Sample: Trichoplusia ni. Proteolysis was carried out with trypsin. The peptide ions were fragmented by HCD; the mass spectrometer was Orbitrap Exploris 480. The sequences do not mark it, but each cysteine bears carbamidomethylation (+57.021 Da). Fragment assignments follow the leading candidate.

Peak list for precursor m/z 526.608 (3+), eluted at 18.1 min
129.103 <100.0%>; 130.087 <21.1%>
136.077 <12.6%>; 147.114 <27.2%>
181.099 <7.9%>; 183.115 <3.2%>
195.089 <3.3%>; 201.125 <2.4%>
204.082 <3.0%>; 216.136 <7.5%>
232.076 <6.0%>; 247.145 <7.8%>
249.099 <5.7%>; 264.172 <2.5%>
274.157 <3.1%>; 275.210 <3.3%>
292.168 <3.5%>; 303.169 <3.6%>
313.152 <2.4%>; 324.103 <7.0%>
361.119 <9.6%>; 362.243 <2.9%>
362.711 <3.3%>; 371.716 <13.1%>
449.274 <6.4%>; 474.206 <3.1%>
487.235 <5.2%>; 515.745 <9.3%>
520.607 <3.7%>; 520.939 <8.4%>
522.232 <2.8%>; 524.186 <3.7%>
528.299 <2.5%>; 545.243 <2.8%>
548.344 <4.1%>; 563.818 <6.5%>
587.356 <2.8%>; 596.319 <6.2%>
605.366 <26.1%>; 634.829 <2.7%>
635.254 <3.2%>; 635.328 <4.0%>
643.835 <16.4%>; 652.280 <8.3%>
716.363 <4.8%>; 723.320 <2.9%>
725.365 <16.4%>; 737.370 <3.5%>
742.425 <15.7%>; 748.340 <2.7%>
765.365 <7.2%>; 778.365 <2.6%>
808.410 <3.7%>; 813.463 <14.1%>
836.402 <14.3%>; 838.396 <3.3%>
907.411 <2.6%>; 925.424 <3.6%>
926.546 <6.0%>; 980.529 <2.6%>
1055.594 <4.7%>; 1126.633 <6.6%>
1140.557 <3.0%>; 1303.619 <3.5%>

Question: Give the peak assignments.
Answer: 147.11 y(1) +K; 275.21 y(2) +K; 362.24 y(3) +S; 449.27 y(4) +S; 548.34 y(5) +V; 605.37 y(6) +G; 742.43 y(7) +H; 371.72 y(7)(2+); 813.46 y(8) +A; 926.55 y(9) +I; 1055.59 y(10) +E; 528.30 y(10)(2+); 1126.63 y(11) +A; 563.82 y(11)(2+); 643.84 y(12)(2+) +C; 725.37 y(13)(2+) +Y; 292.17 b(2) +KY; 652.28 b(5) +CAE; 765.37 b(6) +I; 836.40 b(7) +A; 487.24 b(8)(2+) +H; 515.75 b(9)(2+) +G; 1303.62 b(12) +VSS; 716.36 b(13)(2+) +K; 129.10 y(1)-H2O; 130.09 y(1)-NH3; 216.14 y(4)-H2O(2+); 587.36 y(6)-H2O; 362.71 y(7)-H2O(2+); 634.83 y(12)-H2O(2+); 274.16 b(2)-H2O; 635.25 b(5)-NH3; 748.34 b(6)-NH3; 264.17 a(2); 737.37 a(6); 808.41 a(7); 520.61 precursor-H2O(3+); 520.94 precursor-NH3(3+); 195.09 internal HG; 204.08 internal CA-CO; 232.08 internal CA; 303.17 internal SSK; 324.10 internal YC; 361.12 internal CAE; 474.21 internal CAEI; 524.19 internal YCAE; 136.08 immonium Y; 635.33 y(12)-H2O(2+) iso1

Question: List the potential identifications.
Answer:
#1 KYCAEIAHGVSSKK - very strong, 99%

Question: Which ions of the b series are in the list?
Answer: b2, b5, b6, b7, b8, b9, b12 and b13.

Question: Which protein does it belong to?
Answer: 60S ribosomal protein L32 (LOC113505587, A0A7E5WVI9), residues 93 to 106.

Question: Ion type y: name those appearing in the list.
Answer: y1, y2, y3, y4, y5, y6, y7, y8, y9, y10, y11, y12 and y13.

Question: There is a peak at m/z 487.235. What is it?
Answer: What appears at m/z 487.235 is b(8)(2+), namely the first 8 residues (KYCAEIAH), charge 2+.